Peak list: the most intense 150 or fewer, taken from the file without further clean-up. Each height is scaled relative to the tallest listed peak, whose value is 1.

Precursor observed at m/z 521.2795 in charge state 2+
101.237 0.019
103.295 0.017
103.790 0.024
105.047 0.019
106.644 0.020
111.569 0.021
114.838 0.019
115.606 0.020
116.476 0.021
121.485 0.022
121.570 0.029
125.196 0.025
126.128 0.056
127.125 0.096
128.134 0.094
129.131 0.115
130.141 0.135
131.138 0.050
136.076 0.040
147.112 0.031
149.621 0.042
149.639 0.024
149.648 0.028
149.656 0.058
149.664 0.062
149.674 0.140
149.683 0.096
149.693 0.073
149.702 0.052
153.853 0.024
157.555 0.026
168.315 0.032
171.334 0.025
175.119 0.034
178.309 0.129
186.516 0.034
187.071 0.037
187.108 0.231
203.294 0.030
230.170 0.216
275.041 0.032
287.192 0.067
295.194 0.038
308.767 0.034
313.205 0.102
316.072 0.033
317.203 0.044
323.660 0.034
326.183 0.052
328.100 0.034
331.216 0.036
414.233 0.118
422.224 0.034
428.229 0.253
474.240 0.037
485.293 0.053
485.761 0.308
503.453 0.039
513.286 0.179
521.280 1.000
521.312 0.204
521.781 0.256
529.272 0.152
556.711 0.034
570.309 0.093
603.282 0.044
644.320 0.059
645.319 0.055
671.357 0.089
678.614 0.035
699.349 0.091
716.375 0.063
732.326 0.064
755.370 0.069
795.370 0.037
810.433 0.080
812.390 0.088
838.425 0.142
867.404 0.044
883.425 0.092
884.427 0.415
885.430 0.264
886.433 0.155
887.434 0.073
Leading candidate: [TMT6plex]-GPEGERPA, probability 90%
Modifications: a TMT 6/10/11-plex tag on the N-terminus
Elemental formula: C41[13C]4H73N12[15N]O15
Mass error: -0.9 ppm
Explained intensity: 47%
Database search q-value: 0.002
Neutral mass: 1040.544 Da
Stretches of unproven order: P2-E3, P7-A8
Peak assignments:
reporter	126.128
reporter	127.125
reporter	128.134
reporter	129.131
reporter	130.141
reporter	131.138
y2	187.108
tag ion	230.170
b1	287.192
y3-NH3	326.183
b6++	428.229
a3	485.293
b3	513.286
precursor++	521.280
precursor++ 13C	521.781
y5	529.272
b4	570.309
a5	671.357
b5	699.349
y7	755.370
b6-NH3	838.425

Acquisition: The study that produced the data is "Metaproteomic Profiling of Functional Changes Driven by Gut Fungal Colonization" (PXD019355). Species sampled: Mus musculus. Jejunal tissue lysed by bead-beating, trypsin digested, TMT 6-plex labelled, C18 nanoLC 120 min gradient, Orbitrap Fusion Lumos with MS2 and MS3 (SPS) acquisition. Experimental condition: material: jejunal tissue. Proteolysis: trypsin. Data were collected with HCD fragmentation on Orbitrap Fusion Lumos.